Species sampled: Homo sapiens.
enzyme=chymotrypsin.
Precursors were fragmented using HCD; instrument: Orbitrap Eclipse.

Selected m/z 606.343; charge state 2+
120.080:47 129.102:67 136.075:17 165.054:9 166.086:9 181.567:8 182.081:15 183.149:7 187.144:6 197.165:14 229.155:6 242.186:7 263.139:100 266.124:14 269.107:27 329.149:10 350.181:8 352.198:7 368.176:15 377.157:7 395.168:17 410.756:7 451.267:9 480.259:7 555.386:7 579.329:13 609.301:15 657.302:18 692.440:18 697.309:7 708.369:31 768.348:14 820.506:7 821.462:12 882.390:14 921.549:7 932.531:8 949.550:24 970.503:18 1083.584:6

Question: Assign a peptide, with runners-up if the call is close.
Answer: KIVTIHQEPF
Estimated probability: 99%

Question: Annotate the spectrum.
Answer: 120.080 = Imm-F; 166.086 = y1; 242.186 = b2; 263.139 = y2; 266.124 = internal-HQ; 329.149 = y5(2+); 352.198 = internal-TIH; 377.157 = internal-HQE-H2O; 395.168 = internal-HQE; 410.756 = b7(2+); 451.267 = internal-VTIH; 480.259 = internal-TIHQ; 555.386 = b5; 657.302 = y5; 692.440 = b6; 820.506 = b7; 921.549 = a8; 932.531 = b8-NH3; 949.550 = b8; 970.503 = y8; 1083.584 = y9